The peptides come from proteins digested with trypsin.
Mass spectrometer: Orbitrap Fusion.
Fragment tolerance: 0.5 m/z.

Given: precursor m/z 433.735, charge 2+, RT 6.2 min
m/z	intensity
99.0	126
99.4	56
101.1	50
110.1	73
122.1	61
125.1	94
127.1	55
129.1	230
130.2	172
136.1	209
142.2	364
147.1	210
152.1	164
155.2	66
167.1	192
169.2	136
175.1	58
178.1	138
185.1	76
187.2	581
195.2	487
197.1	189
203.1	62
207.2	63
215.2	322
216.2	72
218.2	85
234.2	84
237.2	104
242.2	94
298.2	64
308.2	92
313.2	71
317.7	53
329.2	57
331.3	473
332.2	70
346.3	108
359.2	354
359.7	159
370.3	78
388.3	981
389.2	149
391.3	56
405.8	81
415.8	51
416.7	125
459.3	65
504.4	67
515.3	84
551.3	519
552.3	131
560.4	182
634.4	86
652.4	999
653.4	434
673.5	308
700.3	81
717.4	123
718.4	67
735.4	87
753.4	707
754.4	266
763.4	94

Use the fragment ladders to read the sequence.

Precursor at m/z 433.735 and 2+, hence neutral mass 865.455 Da.

Reading from the C-terminal end, the y series starts at water plus a proton (19.018):
y1 147.1: +128.1 = K/Q
y2 234.2: +87.1 = S
y3 331.3: +97.1 = P
y4 388.3: +57.0 = G
y5 551.3: +163.0 = Y
y6 652.4: +101.1 = T
y7 753.4: +101.0 = T
Subtracting the last y ion from MH+: 113.1 = L/I

The matched peptide reads LTTYGPSK and has a calculated mass of 865.455 Da. Telling L from I or K from Q takes more than these masses.

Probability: 99%
Marked peaks:
* 147.1 = y1
* 234.2 = y2
* 331.3 = y3
* 388.3 = y4
* 551.3 = y5
* 652.4 = y6
* 753.4 = y7
* 215.2 = b2
* 129.1 = y1-18
* 313.2 = y3-18
* 370.3 = y4-18
* 634.4 = y6-18
* 735.4 = y7-18
* 197.1 = b2-18
* 298.2 = b3-18
* 187.2 = a2
* 136.1 = imm(Y)
* 389.2 = y4 13C
* 552.3 = y5 13C
* 653.4 = y6 13C
* 754.4 = y7 13C